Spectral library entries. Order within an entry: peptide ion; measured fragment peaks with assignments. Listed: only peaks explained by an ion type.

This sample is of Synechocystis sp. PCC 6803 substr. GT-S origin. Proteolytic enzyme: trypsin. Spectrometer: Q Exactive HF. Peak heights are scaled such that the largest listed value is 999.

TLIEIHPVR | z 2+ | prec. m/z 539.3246
84.04 (88) [imm E-H2O]
86.10 (669) [imm L/I]
102.06 (28) [imm E]
110.07 (172) [imm H]
175.12 (209) [y1]
187.14 (999) [a2]
215.14 (659) [b2]
243.13 (127) [internal IE]
311.20 (31) [y5++]
328.22 (81) [b3]
356.22 (34) [internal LIE]
371.24 (361) [y3]
375.72 (87) [y6++]
432.26 (350) [y7++]
457.27 (136) [b4]
488.80 (86) [y8++]
508.30 (337) [y4]
570.35 (26) [b5]
621.38 (244) [y5]
707.40 (60) [b6]
750.42 (503) [y6]
Posterior probability: 99%

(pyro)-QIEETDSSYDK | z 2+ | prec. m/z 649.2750
101.07 (257) [imm Q]
102.06 (620) [imm E]
129.10 (166) [y1-H2O]
147.11 (215) [y1]
197.13 (870) [a2]
225.12 (491) [b2]
262.14 (313) [y2]
354.17 (251) [b3]
425.20 (187) [y3]
512.24 (222) [y4]
566.25 (131) [b5-H2O]
599.27 (594) [y5]
714.29 (663) [y6]
815.34 (999) [y7]
926.38 (215) [y8-H2O]
944.39 (512) [y8]
Posterior probability: 99%